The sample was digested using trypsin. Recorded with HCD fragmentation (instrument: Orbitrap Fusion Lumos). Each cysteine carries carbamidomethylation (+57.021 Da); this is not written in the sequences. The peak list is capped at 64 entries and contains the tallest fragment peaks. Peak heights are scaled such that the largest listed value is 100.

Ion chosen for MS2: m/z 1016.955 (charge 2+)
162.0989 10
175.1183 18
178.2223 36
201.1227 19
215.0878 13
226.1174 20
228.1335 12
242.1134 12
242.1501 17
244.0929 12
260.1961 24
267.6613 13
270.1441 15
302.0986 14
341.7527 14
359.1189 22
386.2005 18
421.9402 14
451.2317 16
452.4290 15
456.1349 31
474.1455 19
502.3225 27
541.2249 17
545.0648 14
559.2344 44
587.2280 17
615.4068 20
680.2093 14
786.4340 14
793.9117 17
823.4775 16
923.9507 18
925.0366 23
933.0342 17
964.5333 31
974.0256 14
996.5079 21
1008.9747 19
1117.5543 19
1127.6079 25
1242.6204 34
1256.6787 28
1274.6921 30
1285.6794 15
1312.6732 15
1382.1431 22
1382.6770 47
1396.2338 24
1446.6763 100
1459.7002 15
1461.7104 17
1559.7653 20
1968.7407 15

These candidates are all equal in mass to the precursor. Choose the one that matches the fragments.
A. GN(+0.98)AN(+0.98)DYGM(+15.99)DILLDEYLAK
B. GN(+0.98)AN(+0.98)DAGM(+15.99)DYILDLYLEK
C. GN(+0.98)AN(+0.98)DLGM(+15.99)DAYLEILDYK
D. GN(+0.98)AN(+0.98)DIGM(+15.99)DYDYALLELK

D
Count of matched b and y ions: 5 for A, 4 for B, 8 for C and 11 for D.

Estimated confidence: 0.95
Fragment annotation:
244.0929  b3
260.1961  y2
302.0986  internal-N(+0.98)AN(+0.98)
359.1189  b4
456.1349  b5-H2O
474.1455  b5
502.3225  y4
559.2344  a6
587.2280  b6
615.4068  y5
964.5333  y8
1242.6204  y10
1382.6770  y12-CH4SO
1446.6763  y12
1559.7653  y13